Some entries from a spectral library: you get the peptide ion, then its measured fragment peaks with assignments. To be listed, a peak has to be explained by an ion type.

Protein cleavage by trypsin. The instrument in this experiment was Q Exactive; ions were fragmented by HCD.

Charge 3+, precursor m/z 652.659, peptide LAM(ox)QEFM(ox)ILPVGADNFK
- 101.0713 23 (imm. Q)
- 102.0551 24 (imm. E)
- 120.0811 134 (imm. F)
- 129.1025 46 (y1-18)
- 130.0865 32 (y1-17)
- 147.1132 50 (y1)
- 157.1337 24 (a2)
- 169.1337 138 (internal-PV-28)
- 185.1281 33 (b2)
- 197.1285 52 (internal-PV)
- 254.1497 24 (internal-PVG)
- 276.1008 23 (internal-M(ox)Q)
- 294.1807 24 (y2)
- 408.2299 52 (y3)
- 424.1542 22 (internal-EFM(ox))
- 424.2199 123 (y8^2)
- 440.2176 59 (internal-PVGAD)
- 523.2511 49 (y4)
- 552.2120 30 (internal-M(ox)QEF)
- 589.2650 87 (b5)
- 594.2865 37 (y5)
- 718.3240 23 (b6-18)
- 719.3107 48 (b6-17)
- 736.3339 192 (b6)
- 750.3809 96 (y7)
- 819.3693 82 (b7-64)
- 829.4133 42 (y8-18)
- 830.4076 63 (y8-17)
- 847.4321 1000 (y8)
- 866.3514 28 (b7-17)
- 883.3703 311 (b7)
- 932.4535 59 (b8-64)
- 960.5110 44 (y9)
- 968.4531 25 (a8)
- 996.4510 129 (b8)
Posterior probability: 99%